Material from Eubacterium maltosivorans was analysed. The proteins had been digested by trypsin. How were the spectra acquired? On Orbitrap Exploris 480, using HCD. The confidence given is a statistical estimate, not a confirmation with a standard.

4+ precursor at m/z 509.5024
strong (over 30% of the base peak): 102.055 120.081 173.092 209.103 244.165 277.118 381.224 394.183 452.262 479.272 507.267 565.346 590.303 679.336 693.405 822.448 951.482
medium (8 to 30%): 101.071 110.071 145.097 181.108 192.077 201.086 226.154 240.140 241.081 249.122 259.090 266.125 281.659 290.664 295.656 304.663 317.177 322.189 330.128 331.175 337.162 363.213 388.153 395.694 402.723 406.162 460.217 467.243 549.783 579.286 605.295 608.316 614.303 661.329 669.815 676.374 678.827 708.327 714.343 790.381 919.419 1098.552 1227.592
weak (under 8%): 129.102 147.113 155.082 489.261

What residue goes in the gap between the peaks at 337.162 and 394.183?
The separation is 57.021, consistent with glycine (G) at residue mass 57.021.

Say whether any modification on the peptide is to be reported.
Modifications to report: none.

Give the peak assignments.
147.113 = y1 +K, 244.165 = y2 +P, 381.224 = y3 +H, 452.262 = y4 +A, 565.346 = y5 +I, 693.405 = y6 +Q, 822.448 = y7 +E, 951.482 = y8 +E, 1098.552 = y9 +F, 549.783 = y9^2, 1227.592 = y10 +E, 614.303 = y10^2, 678.827 = y11^2 +E, 714.343 = y12^2 +A, 209.103 = b2 +AH, 266.125 = b3 +G, 337.162 = b4 +A, 394.183 = b5 +G, 507.267 = b6 +L, 608.316 = b7 +T, 304.663 = b7^2, 129.102 = y1-H2O, 226.154 = y2-H2O, 363.213 = y3-H2O, 676.374 = y6-NH3, 402.723 = y7-H2O^2, 467.243 = y8-H2O^2, 605.295 = y10-H2O^2, 669.815 = y11-H2O^2, 489.261 = b6-H2O, 590.303 = b7-H2O, 295.656 = b7-H2O^2, 331.175 = b8-H2O^2, 790.381 = b9-H2O, 395.694 = b9-H2O^2, 919.419 = b10-H2O, 460.217 = b10-H2O^2, 181.108 = a2, 479.272 = a6, 145.097 = internal TA-CO, 155.082 = internal TA-H2O, 173.092 = internal TA, 201.086 = internal AE, 249.122 = internal EF-CO, 277.118 = internal EF, 322.189 = internal IAH, 330.128 = internal AEE, 388.153 = internal EEF-H2O, 406.162 = internal EEF, 101.071 = imm(Q), 102.055 = imm(E), 110.071 = imm(H), 120.081 = imm(F)

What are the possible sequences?
1. AHGAGLTAEEFEEQIAHPK: 99%

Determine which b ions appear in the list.
b2, b3, b4, b5, b6 and b7.

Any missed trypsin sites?
No, none.